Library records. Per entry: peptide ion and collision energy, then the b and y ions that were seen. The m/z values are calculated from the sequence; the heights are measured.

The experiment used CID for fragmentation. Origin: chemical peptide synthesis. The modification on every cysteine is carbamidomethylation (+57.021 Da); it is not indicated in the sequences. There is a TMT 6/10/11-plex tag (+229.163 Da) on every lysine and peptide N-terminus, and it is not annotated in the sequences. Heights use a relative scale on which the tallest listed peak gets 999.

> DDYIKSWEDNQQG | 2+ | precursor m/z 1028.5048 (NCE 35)
345.197 [50] b1
446.199 [10] y4
460.224 [200] b2
590.834 [30] b6++
623.287 [70] b3
660.823 [10] y9++
683.874 [50] b7++
736.371 [70] b4
748.395 [170] b8++
805.909 [999] b9++
856.410 [20] y12++
862.930 [210] b10++
876.348 [10] y7
926.960 [260] b11++
963.380 [10] y8
990.989 [400] b12++
1093.629 [130] b5
1180.661 [40] b6
1320.638 [90] y9
1366.741 [30] b7
1433.722 [20] y10
1495.783 [30] b8
1596.786 [110] y11
1610.810 [60] b9
1711.812 [40] y12
1724.853 [20] b10

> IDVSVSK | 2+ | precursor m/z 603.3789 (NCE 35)
343.254 [210] b1
376.276 [150] y1
458.281 [999] b2
463.308 [300] y2
557.350 [240] b3
562.376 [190] y3
644.382 [200] b4
649.408 [450] y4
743.450 [150] b5
748.477 [779] y5
830.482 [80] b6
863.504 [539] y6

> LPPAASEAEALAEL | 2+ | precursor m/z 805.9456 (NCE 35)
332.182 [71] y3
343.254 [999] b1
516.303 [71] y5
608.397 [357] b4
645.345 [71] y6
679.434 [214] b5
716.383 [357] y7
766.466 [214] b6
895.509 [143] b7
966.546 [143] b8
1095.588 [285] b9
1166.625 [428] b10
1268.637 [856] y13
1279.710 [214] b11
1350.747 [214] b12

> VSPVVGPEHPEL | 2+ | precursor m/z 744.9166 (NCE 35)
329.239 [80] b1
358.197 [310] y3
416.271 [90] b2
488.759 [20] y9++
495.256 [80] y4
566.322 [999] b9++
612.392 [230] b4
614.848 [110] b10++
624.299 [20] y5
679.369 [589] b11++
711.460 [460] b5
721.352 [110] y6
768.482 [250] b6
778.373 [200] y7
865.534 [10] b7
877.441 [70] y8
976.510 [20] y9
994.577 [559] b8
1073.563 [70] y10
1131.636 [689] b9
1160.595 [80] y11

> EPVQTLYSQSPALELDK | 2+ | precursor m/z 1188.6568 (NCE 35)
359.213 [190] b1
376.276 [310] y1
456.266 [40] b2
491.303 [120] y2
555.334 [120] b3
604.387 [300] y3
658.867 [20] y10++
683.393 [230] b4
733.429 [220] y4
740.398 [90] y11++
784.440 [330] b5
846.513 [130] y5
847.464 [30] y13++
897.524 [380] b6
917.551 [110] y6
1009.554 [50] y16++
1014.603 [999] y7
1060.588 [559] b7
1101.635 [559] y8
1147.620 [150] b8
1229.694 [130] y9
1275.678 [260] b9
1316.726 [629] y10
1362.710 [340] b10
1479.789 [500] y11
1530.800 [100] b12
1592.873 [250] y12
1643.884 [120] b13
1693.921 [200] y13
1772.927 [90] b14
1821.980 [50] y14
1886.011 [40] b15

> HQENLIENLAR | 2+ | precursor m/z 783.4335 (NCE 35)
246.156 [20] y2
358.208 [30] y6++
359.240 [60] y3
367.229 [480] b1
426.232 [370] b5++
473.283 [709] y4
482.774 [130] b6++
495.288 [310] b2
547.296 [270] b7++
602.326 [320] y5
604.317 [440] b8++
624.330 [430] b3
660.859 [370] b9++
696.378 [120] b10++
715.410 [250] y6
738.373 [380] b4
828.494 [220] y7
851.457 [500] b5
942.537 [689] y8
964.541 [619] b6
1071.579 [569] y9
1093.584 [749] b7
1199.638 [999] y10
1207.627 [200] b8
1320.711 [150] b9
1391.748 [390] b10

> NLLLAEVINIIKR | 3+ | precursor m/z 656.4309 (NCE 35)
344.213 [80] b1
379.776 [20] y4++
436.798 [30] y5++
457.297 [90] b2
493.340 [70] y6++
532.377 [30] y2
542.874 [999] y7++
570.381 [180] b3
607.395 [60] y8++
642.914 [60] y9++
645.461 [100] y3
683.465 [130] b4
699.456 [120] y10++
754.502 [120] b5
755.998 [220] y11++
758.545 [40] y4
812.540 [200] y12++
872.588 [110] y5
883.545 [240] b6
897.087 [190] b12++
982.613 [130] b7
985.672 [100] y6
1084.740 [40] y7
1209.740 [10] b9
1213.783 [10] y8
1284.820 [20] y9

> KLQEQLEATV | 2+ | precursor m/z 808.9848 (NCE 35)
543.340 [160] b5++
587.428 [40] b1
599.882 [190] b6++
664.403 [659] b7++
700.512 [999] b2
750.445 [430] b9++
828.571 [30] b3
957.613 [50] b4
1085.672 [40] b5
1198.756 [40] b6
1327.799 [20] b7
1398.836 [10] b8

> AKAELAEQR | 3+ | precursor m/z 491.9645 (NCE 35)
175.119 [30] y1
301.207 [20] b1
303.178 [320] y2
329.736 [20] b2++
365.255 [30] b3++
429.776 [200] b4++
432.220 [20] y3
503.257 [10] y4
521.837 [280] b6++
586.358 [999] b7++
587.343 [140] y8++
616.341 [40] y5
650.387 [190] b8++
658.465 [250] b2
816.421 [10] y7

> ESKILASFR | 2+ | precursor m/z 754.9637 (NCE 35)
322.187 [50] y2
353.716 [10] y6++
359.213 [130] b1
409.219 [60] y3
446.245 [50] b2
458.797 [70] b4++
480.257 [110] y4
515.339 [290] b5++
532.345 [60] y7++
550.858 [40] b6++
575.861 [999] y8++
593.341 [200] y5
594.374 [270] b7++
667.908 [390] b8++
706.425 [130] y6
803.503 [130] b3
916.587 [190] b4
1029.671 [160] b5
1063.682 [20] y7
1100.708 [150] b6
1150.715 [230] y8
1187.740 [110] b7
1334.808 [240] b8

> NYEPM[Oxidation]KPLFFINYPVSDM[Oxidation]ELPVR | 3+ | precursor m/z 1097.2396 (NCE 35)
484.324 [222] y4
619.336 [222] b6++
636.319 [555] b3
724.405 [222] b8++
760.402 [333] y6
797.939 [333] b9++
871.473 [555] b10++
928.015 [666] b11++
962.461 [111] y8
985.036 [555] b12++
1061.530 [111] y9
1066.568 [666] b13++
1158.582 [999] y10
1164.629 [111] b15++
1265.658 [666] b17++
1321.646 [222] y11
1327.700 [555] y20++
1403.697 [222] b19++
1435.689 [444] y12
1460.239 [222] b20++
1473.753 [111] y22++
1548.773 [222] y13
1558.300 [111] b22++
1695.841 [222] y14

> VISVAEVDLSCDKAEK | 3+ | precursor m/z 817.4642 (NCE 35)
329.239 [140] b1
376.276 [210] y1
442.323 [140] b2
467.310 [779] y4++
505.318 [70] y2
529.355 [120] b3
576.355 [60] y3
604.839 [60] y6++
628.423 [140] b4
648.355 [90] y7++
699.460 [110] b5
704.897 [999] y8++
762.411 [120] y9++
828.503 [130] b6
876.466 [120] y11++
911.985 [200] y12++
927.571 [100] b7
933.613 [60] y4
938.018 [70] b13++
961.519 [90] y13++
973.537 [100] b14++
1005.035 [330] y14++
1038.058 [220] b15++
1042.598 [370] b8
1048.640 [40] y5
1061.577 [539] y15++
1155.682 [40] b9
1208.671 [10] y6
1242.714 [30] b10
1295.703 [20] y7
1408.787 [10] y8
1517.772 [190] b12
1523.814 [20] y9

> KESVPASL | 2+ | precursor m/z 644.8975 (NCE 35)
219.134 [50] y2
290.171 [10] y3
387.224 [360] y4
451.789 [989] b4++
486.292 [40] y5
500.316 [290] b5++
535.834 [659] b6++
579.350 [749] b7++
587.428 [100] b1
716.471 [80] b2
803.503 [240] b3
902.571 [999] b4
1070.661 [30] b6

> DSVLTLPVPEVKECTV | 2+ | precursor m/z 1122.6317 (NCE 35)
345.197 [60] b1
432.229 [110] b2
508.207 [10] y4
531.298 [160] b3
595.818 [20] y8++
644.382 [230] b4
645.352 [70] y9++
693.879 [40] y10++
745.429 [370] b5
750.421 [20] y11++
800.945 [20] y12++
857.487 [30] y13++
858.513 [490] b6
865.465 [80] y5
869.032 [40] b12++
933.553 [130] b13++
950.537 [20] y15++
955.566 [60] b7
964.534 [150] y6
1013.568 [140] b14++
1054.635 [320] b8
1064.092 [140] b15++
1093.576 [50] y7
1151.687 [10] b9
1190.629 [450] y8
1280.730 [30] b10
1289.697 [30] y9
1379.798 [20] b11
1386.750 [999] y10
1499.834 [150] y11
1600.882 [90] y12
1713.966 [50] y13
1900.066 [20] y15